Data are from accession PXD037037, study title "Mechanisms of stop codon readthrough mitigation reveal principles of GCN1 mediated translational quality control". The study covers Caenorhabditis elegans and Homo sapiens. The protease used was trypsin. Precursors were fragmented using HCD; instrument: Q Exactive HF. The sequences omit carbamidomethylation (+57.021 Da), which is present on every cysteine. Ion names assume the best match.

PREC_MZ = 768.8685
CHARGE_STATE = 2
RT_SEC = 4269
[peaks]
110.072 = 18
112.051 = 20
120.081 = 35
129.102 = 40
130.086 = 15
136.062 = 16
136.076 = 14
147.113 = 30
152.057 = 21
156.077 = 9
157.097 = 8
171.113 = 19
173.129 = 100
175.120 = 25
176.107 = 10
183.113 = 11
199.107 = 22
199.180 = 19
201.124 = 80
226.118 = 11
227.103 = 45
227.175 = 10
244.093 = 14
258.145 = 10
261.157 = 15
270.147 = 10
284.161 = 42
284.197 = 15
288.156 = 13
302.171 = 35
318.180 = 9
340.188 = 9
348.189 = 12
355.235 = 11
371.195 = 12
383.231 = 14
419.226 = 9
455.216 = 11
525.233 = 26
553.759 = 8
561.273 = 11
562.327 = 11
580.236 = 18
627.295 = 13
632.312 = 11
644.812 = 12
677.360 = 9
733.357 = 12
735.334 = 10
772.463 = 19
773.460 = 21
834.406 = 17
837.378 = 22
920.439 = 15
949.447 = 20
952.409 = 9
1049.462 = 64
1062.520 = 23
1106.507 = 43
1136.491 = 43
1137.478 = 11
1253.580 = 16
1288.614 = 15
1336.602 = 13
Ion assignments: 175.120 [y1], 561.273 [y5], 632.312 [y6], 733.357 [y7], 834.406 [y8], 1062.520 [y10], 1288.614 [y12], 644.812 [y12^2+], 318.180 [a3], 120.081 [immonium F]
Top candidate: FTPELDTTATNGNR, 90%
Modifications: none | Elemental formula: C64H101N19O25 | Monoisotopic mass: 1535.7216 Da | Matched intensity: 13% | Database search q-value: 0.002 | Protein match: REST corepressor rcor-1 (rcor-1, Q95Y41) | Residues: 479-492 | Precursor neutral mass: 1535.722 Da | Order not shown by the fragments: F1-T2, P3-E4, L5-D6, T10-N13